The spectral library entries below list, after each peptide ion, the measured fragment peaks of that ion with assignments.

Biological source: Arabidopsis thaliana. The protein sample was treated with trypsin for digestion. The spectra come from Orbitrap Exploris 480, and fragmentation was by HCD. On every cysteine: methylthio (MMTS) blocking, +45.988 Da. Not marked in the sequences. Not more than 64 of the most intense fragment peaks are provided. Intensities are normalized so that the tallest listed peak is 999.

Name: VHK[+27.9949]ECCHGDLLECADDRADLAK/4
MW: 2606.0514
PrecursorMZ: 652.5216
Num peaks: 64
120.08 183
122.01 120
129.10 811 y1-H2O+
130.09 734 y1-NH3+
136.08 113
147.11 980 y1+
164.12 105
166.06 612
200.14 135 y2-H2O+
209.14 282 a2+
218.15 336 y2+
220.11 437
227.18 104 internal LL
227.30 277
237.14 999 b2+
251.15 116
286.14 188 internal K[+27.9949]E
294.16 132 internal HK[+27.9949]
331.23 311 y3+
337.20 135 y6++
393.23 184 b3+
394.72 659 y7++
415.63 201
458.20 110 internal ADDR
465.17 118
515.65 532
558.20 140
562.25 162 y10++
565.19 554 b9++
572.20 343 internal HK[+27.9949]EC
607.73 130
621.73 266 b10++
626.77 134 y11++
627.75 623 y21++++
628.01 732 y21++++ 13C
628.75 161
642.32 151
683.31 142 y12++
693.26 148
716.36 155
721.20 155
726.60 210
739.86 122 y13++
742.80 148 b12++
759.62 126 b19+++
759.95 219 b19+++ 13C
788.43 102 y7+
790.98 319 y20+++
793.27 127
820.26 154 b6+
825.88 317 y15++
836.67 117 y21+++
893.24 180
903.46 112 y8+
922.31 174
949.48 184
1006.33 135
1020.86 250
1035.39 205
1106.43 129
1112.92 114
1123.49 199 y10+
1252.53 184 y11+
1320.53 114
Conf.: fairly high

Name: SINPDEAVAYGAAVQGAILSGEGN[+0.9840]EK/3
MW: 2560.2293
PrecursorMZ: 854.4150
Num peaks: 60
120.08 211
129.10 160 y1-H2O+
133.07 155
136.08 370 immonium Y
147.11 128 y1+
151.40 89
159.09 101
173.13 999 a2+
176.58 103
186.09 135 internal QG
197.33 90
201.12 706 b2+
227.10 93
227.29 437
227.30 961
228.14 166 internal IN
257.13 130 internal QGA
258.15 196 y2-H2O+
276.16 514 y2+
292.13 154 internal AYG
315.17 385 b3+
342.13 221 internal PDE
356.19 110 internal AVQG
370.21 98 internal AAVQ
406.21 105
413.17 212 internal PDEA
427.23 110
446.15 136
448.20 316 y4+
533.27 116
559.77 133
595.28 207
615.80 106
634.27 442 y6+
640.36 94
672.32 244
718.77 110
721.30 643 y7+
740.58 97
746.35 123
801.73 98
826.39 121 b8+
827.40 130
834.38 740 y8+
837.38 100
879.43 154 b9-H2O+
880.43 186
897.43 220 b9+
917.42 116
945.43 154
947.47 286 y9+
1018.51 145 y10+
1060.49 115 b10+
1075.53 795 y11+
1100.51 141
1186.57 215 y12-NH3+
1203.60 287 y12+
1302.67 148 y13+
1355.31 130
2361.44 107
Conf.: high

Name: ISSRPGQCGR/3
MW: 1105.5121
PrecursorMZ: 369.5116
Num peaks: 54
120.08 23
129.10 27
130.09 10
136.08 17
147.08 21 internal SS-CO
147.11 21
158.09 29 y1-NH3+
173.13 38 a2+
175.07 22 internal SS
175.12 58 y1+
185.17 99
201.12 17 b2+
207.11 60
213.16 16
227.11 44
227.29 37
244.14 14 internal SR
246.16 15
266.16 20
284.17 43
314.15 13
319.70 26
331.17 63 internal SSR
332.14 55 y6++
375.20 11
379.21 11
381.14 12 y3+
397.26 24
401.68 26 y7-NH3++
404.19 23
453.71 176 y8++
457.23 18
467.70 14
479.21 23
482.22 24
488.22 53 y9-H2O++
488.71 37 y9-NH3++
497.22 999 y9++
502.21 16
504.24 47
507.30 29
508.29 28
525.32 57
566.22 24 y5+
606.32 11
613.31 20
638.40 88
646.25 12 y6-NH3+
656.35 12
663.27 219 y6+
665.27 11
802.35 11 y7-NH3+
819.32 17
837.33 24
Conf.: high